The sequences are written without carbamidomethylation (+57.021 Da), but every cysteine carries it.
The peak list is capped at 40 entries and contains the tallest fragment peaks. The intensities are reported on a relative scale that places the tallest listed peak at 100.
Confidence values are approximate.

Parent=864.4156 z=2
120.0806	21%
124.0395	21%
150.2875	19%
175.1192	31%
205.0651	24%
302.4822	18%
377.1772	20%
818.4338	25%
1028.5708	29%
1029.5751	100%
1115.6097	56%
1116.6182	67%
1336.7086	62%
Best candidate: GM(+15.99)TSGYSPIGATIVSDR
Match confidence: high
PTMs: oxidation on M2; Theoretical neutral mass: 1726.8196 Da; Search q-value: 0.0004; Residues whose order the peaks leave open: G1-M2, T3-Y6, P8-I9, G10-V14, S15-D16
Ion assignments:
120.0806	21% ?
124.0395	21% ?
150.2875	19% ?
175.1192	31% y1
205.0651	24% b2
302.4822	18% ?
377.1772	20% y3
818.4338	25% y8
1028.5708	29% y10
1029.5751	100% ?
1115.6097	56% y11
1116.6182	67% y11 isotope
1336.7086	62% ?

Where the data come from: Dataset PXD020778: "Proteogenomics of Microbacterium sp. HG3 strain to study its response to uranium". Origin (species): Microbacterium sp. Sample details: strain: HG3. Enzymatic digestion was performed using trypsin. Mass spectrometer used: Q Exactive HF.